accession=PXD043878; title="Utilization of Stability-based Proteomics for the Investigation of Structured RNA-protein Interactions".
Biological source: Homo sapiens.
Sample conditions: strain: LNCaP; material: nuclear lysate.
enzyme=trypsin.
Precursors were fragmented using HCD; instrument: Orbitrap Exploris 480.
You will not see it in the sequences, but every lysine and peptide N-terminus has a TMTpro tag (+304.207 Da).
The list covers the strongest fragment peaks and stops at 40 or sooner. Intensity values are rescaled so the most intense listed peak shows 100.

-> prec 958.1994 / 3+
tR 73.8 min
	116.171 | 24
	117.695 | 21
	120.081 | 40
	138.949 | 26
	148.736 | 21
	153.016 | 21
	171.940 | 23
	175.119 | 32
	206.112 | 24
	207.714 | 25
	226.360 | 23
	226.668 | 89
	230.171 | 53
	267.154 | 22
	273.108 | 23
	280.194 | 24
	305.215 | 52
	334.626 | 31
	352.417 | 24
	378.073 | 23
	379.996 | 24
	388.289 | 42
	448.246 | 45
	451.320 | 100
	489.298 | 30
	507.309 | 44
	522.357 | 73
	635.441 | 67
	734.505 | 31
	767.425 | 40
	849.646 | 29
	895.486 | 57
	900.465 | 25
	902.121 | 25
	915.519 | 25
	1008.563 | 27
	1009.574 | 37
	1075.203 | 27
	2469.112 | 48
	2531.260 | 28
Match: TTPYQIACGISQGLADNTVIAK, 90%
Modifications: only the fixed ones
Precursor mass error: +3.6 ppm
Cleavages seen: 8 of 21
Species: Homo sapiens
Neutral mass: 2871.576 Da
Residues the ladder does not order: T1-T2, P3-Y4, A7-T18
Identified fragments: y1+ (451.320), y2+ (522.357), y3+ (635.441), y4+ (734.505), b2+ (507.309), b4+ (767.425), b5+ (895.486), b6+ (1008.563), b2-H2O+ (489.298), tag ion (305.215)